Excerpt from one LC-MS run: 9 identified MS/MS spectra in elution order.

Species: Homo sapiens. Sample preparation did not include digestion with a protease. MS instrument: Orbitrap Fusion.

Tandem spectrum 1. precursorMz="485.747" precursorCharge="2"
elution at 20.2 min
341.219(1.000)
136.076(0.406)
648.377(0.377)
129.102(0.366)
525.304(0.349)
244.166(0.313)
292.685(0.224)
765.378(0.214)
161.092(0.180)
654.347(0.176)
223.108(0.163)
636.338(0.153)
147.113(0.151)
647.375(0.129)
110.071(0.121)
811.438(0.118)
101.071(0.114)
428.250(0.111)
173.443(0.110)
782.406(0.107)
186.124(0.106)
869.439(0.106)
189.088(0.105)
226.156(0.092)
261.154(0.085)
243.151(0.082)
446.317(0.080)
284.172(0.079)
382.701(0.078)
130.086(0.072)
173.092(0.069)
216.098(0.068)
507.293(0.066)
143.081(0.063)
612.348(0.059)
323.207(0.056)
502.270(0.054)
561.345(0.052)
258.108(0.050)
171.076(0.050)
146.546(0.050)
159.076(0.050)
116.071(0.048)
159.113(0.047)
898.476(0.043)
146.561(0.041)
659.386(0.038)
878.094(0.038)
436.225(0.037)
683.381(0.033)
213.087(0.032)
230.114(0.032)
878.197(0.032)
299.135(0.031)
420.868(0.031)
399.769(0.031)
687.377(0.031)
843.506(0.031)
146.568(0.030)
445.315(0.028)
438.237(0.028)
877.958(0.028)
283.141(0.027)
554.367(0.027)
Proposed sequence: TSQEPSPPK (0.99)
Labelled peaks: y(1) (147.113) | y(2) (244.166) | y(3) (341.219) | y(4) (428.250) | y(5) (525.304) | y(6) (654.347) | y(7) (782.406) | y(8) (869.439) | b(2) (189.088) | y(1)-H2O (129.102) | y(1)-NH3 (130.086) | y(2)-H2O (226.156) | y(3)-H2O (323.207) | y(5)-H2O (507.293) | y(6)-H2O (636.338) | y(7)-NH3 (765.378) | y(7)-H2O(2+) (382.701) | b(2)-H2O (171.076) | b(3)-H2O (299.135) | a(2) (161.092) | int(SQ) (216.098) | int(QE-CO) (230.114) | int(QE) (258.108) | Imm-Q (101.071)

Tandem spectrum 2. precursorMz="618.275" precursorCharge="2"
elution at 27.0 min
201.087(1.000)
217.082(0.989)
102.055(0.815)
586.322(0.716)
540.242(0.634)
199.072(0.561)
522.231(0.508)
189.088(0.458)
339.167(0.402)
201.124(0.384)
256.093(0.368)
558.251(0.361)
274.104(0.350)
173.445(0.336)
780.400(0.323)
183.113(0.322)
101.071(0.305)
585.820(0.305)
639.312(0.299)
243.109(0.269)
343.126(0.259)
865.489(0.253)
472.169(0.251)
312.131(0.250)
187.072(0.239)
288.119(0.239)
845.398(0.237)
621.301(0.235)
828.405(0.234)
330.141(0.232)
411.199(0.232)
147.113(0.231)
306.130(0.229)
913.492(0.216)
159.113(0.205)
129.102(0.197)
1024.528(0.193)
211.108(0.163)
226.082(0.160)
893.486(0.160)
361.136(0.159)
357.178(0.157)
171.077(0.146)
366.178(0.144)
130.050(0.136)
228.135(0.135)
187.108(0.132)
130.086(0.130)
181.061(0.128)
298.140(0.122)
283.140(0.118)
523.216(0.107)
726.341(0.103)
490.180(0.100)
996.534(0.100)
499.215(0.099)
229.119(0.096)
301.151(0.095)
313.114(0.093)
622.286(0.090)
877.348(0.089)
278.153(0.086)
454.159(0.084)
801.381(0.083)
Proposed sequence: EVQNSVSGESEA (0.90)
Labelled peaks: y(3) (306.130) | b(2) (229.119) | b(3) (357.178) | b(5) (558.251) | b(8) (801.381) | y(2)-H2O (201.087) | y(3)-H2O (288.119) | b(2)-H2O (211.108) | b(3)-H2O (339.167) | b(5)-H2O (540.242) | b(6)-H2O (639.312) | b(7)-H2O (726.341) | a(1) (102.055) | a(2) (201.124) | int(SGE-H2O) (256.093) | int(SGE) (274.104) | int(NSV-H2O) (283.140) | int(NSV) (301.151) | int(QNS-H2O) (312.131) | int(QNS) (330.141) | int(SGES) (361.136) | Imm-Q (101.071)

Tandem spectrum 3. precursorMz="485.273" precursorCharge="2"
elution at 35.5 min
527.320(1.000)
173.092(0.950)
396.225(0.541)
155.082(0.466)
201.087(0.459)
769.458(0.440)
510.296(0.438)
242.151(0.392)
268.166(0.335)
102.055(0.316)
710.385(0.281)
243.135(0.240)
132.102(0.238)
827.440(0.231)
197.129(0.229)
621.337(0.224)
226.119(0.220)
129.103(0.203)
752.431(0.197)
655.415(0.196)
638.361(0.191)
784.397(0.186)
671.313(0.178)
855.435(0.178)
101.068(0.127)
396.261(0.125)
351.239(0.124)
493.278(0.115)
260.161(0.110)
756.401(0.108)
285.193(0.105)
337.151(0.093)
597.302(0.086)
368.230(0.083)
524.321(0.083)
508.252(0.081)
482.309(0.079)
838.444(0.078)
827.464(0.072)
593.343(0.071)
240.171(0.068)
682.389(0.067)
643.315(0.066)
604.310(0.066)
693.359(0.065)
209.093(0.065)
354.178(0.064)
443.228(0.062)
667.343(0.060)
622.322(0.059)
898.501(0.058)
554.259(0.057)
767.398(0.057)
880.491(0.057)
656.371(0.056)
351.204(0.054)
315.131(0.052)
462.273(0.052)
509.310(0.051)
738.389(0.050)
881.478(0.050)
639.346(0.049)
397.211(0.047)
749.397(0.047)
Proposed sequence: AENKPGLQI (0.99)
Labelled peaks: y(1) (132.102) | y(2) (260.161) | y(5) (527.320) | y(6) (655.415) | y(7) (769.458) | y(8) (898.501) | b(2) (201.087) | b(3) (315.131) | b(4) (443.228) | b(6) (597.302) | b(7) (710.385) | b(8) (838.444) | y(2)-H2O (242.151) | y(2)-NH3 (243.135) | y(5)-NH3 (510.296) | y(7)-NH3 (752.431) | y(8)-H2O (880.491) | y(8)-NH3 (881.478) | b(7)-NH3 (693.359) | a(2) (173.092) | a(7) (682.389) | int(PG) (155.082) | int(PGL) (268.166) | int(PGLQ) (396.225) | int(KPGL) (396.261) | Imm-E (102.055)

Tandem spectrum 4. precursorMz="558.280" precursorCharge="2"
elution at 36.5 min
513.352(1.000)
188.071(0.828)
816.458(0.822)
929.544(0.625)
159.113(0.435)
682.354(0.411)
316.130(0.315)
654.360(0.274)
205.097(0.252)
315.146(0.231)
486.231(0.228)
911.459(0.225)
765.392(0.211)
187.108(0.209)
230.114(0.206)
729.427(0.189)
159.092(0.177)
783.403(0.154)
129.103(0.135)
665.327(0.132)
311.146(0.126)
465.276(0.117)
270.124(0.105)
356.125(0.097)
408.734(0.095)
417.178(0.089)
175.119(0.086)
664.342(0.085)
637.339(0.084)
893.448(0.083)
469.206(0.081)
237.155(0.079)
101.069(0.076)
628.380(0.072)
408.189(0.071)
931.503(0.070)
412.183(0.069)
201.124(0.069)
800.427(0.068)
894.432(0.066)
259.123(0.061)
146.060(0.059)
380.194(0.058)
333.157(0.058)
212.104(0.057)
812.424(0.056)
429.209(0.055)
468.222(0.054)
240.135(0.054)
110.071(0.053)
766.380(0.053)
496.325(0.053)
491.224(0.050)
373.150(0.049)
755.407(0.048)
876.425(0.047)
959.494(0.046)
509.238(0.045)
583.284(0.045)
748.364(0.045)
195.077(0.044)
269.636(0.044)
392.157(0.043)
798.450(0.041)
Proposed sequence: KEGNGPVTQW (0.99)
Labelled peaks: y(1) (205.097) | y(2) (333.157) | b(4) (429.209) | b(5) (486.231) | b(6) (583.284) | b(7) (682.354) | b(8) (783.403) | b(9) (911.459) | y(2)-H2O (315.146) | y(2)-NH3 (316.130) | y(3)-NH3 (417.178) | b(2)-H2O (240.135) | b(4)-NH3 (412.183) | b(5)-H2O (468.222) | b(5)-NH3 (469.206) | b(7)-H2O (664.342) | b(7)-NH3 (665.327) | b(8)-H2O (765.392) | b(8)-NH3 (766.380) | b(9)-H2O (893.448) | b(9)-NH3 (894.432) | a(7) (654.360) | a(8) (755.407) | Imm-W (159.092)
Another precursor seems to contribute: SVISTDPLKR, charge 2, m/z 558.33; its peaks: y(1) (175.119) | b(2) (187.108) | y(4) (513.352) | y(5) (628.380) | y(6) (729.427) | y(7) (816.458) | y(8) (929.544)

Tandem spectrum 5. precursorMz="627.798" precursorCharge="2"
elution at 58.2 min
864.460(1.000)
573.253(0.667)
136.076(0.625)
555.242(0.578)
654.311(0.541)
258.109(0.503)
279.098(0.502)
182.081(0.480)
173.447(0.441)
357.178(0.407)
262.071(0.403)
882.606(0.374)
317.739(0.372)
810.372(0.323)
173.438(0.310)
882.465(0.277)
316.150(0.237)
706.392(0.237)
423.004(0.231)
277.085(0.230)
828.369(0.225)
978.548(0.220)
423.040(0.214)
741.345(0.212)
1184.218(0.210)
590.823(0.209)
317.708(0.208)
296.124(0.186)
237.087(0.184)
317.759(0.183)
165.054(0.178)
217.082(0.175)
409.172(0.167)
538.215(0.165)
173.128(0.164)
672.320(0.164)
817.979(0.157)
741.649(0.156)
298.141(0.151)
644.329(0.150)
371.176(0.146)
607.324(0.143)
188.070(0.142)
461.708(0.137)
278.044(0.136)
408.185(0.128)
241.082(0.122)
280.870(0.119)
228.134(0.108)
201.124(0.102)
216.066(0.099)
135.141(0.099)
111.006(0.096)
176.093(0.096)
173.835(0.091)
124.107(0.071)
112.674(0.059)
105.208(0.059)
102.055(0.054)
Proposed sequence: QEVSEVSSLNY (0.99)
Labelled peaks: y(1) (182.081) | y(2) (296.124) | b(2) (258.109) | b(3) (357.178) | b(5) (573.253) | b(6) (672.320) | y(2)-NH3 (279.098) | b(2)-NH3 (241.082) | b(5)-H2O (555.242) | b(6)-H2O (654.311) | b(7)-H2O (741.345) | b(8)-H2O (828.369) | a(6) (644.329) | int(EVS-H2O) (298.141) | int(EVS) (316.150) | Imm-E (102.055) | Imm-Y (136.076)

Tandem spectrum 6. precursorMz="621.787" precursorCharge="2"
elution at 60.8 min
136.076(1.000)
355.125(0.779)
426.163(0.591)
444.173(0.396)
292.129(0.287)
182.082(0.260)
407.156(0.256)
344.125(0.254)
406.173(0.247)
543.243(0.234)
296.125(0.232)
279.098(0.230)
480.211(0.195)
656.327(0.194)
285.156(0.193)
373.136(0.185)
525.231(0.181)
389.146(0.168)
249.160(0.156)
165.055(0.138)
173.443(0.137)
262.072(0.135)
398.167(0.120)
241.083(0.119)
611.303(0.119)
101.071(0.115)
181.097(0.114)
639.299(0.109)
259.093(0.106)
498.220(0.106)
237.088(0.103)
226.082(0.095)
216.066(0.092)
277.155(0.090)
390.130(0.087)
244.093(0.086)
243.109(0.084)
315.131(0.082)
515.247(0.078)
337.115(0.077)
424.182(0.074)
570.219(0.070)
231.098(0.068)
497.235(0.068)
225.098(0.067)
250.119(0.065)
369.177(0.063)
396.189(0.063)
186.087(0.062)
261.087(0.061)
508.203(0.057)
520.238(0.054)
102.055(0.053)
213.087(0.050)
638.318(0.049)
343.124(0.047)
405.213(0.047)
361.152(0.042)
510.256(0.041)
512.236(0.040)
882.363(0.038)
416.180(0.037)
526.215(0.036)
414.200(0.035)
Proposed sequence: EENAVLYQNY (0.99)
Labelled peaks: y(1) (182.082) | y(2) (296.125) | y(3) (424.182) | b(2) (259.093) | b(3) (373.136) | b(4) (444.173) | b(5) (543.243) | b(6) (656.327) | y(2)-NH3 (279.098) | y(3)-H2O (406.173) | y(3)-NH3 (407.156) | y(4)-NH3 (570.219) | b(2)-H2O (241.083) | b(3)-H2O (355.125) | b(4)-H2O (426.163) | b(5)-H2O (525.231) | b(5)-NH3 (526.215) | b(6)-H2O (638.318) | b(6)-NH3 (639.299) | a(1) (102.055) | a(2) (231.098) | a(4) (416.180) | a(5) (515.247) | int(NA) (186.087) | int(EN-H2O) (226.082) | int(QN) (243.109) | int(EN) (244.093) | int(LY-CO) (249.160) | int(LY) (277.155) | int(NAV) (285.156) | int(YQ) (292.129) | int(ENA) (315.131) | int(LYQ) (405.213) | int(ENAV) (414.200) | Imm-Q (101.071) | Imm-Y (136.076)

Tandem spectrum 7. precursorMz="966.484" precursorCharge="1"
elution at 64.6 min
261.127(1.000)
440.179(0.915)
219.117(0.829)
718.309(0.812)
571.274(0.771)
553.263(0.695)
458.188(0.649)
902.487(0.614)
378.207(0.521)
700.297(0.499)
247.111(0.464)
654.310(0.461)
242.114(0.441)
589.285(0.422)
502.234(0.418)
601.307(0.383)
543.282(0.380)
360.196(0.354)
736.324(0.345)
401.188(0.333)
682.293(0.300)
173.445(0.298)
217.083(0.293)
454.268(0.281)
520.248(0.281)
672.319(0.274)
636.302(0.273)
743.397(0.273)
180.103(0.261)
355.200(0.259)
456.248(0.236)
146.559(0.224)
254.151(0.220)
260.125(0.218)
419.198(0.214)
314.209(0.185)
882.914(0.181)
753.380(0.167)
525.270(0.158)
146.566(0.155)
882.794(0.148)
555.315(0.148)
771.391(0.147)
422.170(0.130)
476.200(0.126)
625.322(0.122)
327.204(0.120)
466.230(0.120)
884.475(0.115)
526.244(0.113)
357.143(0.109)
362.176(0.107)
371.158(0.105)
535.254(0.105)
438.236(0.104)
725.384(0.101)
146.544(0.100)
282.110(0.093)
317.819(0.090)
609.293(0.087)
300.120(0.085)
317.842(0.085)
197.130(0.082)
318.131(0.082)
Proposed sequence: SETGTLM[Oxidation]VL (0.99)
Labelled peaks: y(3) (378.207) | b(2) (217.083) | b(3) (318.131) | b(5) (476.200) | b(6) (589.285) | b(7) (736.324) | y(3)-CH4SO (314.209) | y(3)-H2O (360.196) | b(4)-H2O (357.143) | b(5)-H2O (458.188) | b(6)-H2O (571.274) | b(7)-CH4SO (672.319) | b(7)-H2O (718.309) | b(8)-CH4SO (771.391) | precursor-CH4SO (902.487) | int(TGT-H2O) (242.114) | int(TGT) (260.125) | int(TLM[Oxidation]) (362.176) | int(GTLM[Oxidation]) (419.198)

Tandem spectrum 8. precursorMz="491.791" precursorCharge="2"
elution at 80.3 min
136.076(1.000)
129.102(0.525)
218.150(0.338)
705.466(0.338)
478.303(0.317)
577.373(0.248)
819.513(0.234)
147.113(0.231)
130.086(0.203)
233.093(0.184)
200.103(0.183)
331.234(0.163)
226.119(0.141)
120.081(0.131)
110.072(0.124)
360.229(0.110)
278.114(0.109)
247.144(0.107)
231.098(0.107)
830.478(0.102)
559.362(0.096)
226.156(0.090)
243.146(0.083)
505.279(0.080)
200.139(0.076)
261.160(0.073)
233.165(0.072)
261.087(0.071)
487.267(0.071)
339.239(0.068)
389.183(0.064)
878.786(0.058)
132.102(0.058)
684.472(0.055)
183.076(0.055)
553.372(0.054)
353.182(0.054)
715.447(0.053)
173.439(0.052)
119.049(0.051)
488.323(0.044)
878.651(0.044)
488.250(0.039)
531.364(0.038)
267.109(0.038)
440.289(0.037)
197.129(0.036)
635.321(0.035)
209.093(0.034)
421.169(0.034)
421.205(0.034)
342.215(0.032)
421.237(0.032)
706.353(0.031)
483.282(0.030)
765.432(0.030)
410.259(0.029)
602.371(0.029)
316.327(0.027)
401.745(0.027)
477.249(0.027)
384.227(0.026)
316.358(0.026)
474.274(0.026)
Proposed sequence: YNKVFLAK (0.99)
Labelled peaks: y(1) (147.113) | y(2) (218.150) | y(3) (331.234) | y(4) (478.303) | y(5) (577.373) | y(6) (705.466) | y(7) (819.513) | y(7)(2+) (410.259) | b(2) (278.114) | b(4) (505.279) | b(6) (765.432) | y(1)-H2O (129.102) | y(1)-NH3 (130.086) | y(2)-H2O (200.139) | y(7)-NH3(2+) (401.745) | b(2)-NH3 (261.087) | b(3)-NH3 (389.183) | b(4)-H2O (487.267) | b(4)-NH3 (488.250) | b(5)-NH3 (635.321) | precursor-NH3(2+) (483.282) | int(FL-CO) (233.165) | int(NK) (243.146) | int(VF) (247.144) | int(FL) (261.160) | int(NKV) (342.215) | int(VFL) (360.229) | int(KVFL) (488.323) | Imm-F (120.081) | Imm-Y (136.076)

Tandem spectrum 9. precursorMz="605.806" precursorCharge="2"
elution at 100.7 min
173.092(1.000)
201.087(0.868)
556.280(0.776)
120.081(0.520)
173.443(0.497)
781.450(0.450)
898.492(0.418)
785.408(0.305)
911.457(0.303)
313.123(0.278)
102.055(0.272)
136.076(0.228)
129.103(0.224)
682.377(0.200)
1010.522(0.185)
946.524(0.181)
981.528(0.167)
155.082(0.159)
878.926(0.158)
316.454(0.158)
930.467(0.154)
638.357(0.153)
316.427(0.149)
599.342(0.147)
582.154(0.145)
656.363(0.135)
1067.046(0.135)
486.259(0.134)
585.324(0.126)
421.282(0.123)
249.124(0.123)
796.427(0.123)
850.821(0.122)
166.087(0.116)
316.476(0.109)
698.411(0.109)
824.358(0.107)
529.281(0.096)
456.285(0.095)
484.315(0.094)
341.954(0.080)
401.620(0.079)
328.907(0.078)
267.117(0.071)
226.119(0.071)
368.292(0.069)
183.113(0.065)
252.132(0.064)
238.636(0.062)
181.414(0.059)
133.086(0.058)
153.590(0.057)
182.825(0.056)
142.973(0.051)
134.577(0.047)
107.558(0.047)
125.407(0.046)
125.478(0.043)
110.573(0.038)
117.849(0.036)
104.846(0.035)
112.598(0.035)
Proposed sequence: AEVDKLELM[Oxidation]F (0.99)
Labelled peaks: y(1) (166.087) | y(2) (313.123) | y(6) (796.427) | y(7) (911.457) | y(8) (1010.522) | b(2) (201.087) | b(6) (656.363) | b(7) (785.408) | b(8) (898.492) | y(2)-CH4SO (249.124) | y(8)-CH4SO (946.524) | b(6)-H2O (638.357) | b(9)-CH4SO (981.528) | a(2) (173.092) | int(VDKL) (456.285) | int(KLEL) (484.315) | int(DKLE) (486.259) | Imm-E (102.055) | Imm-F (120.081)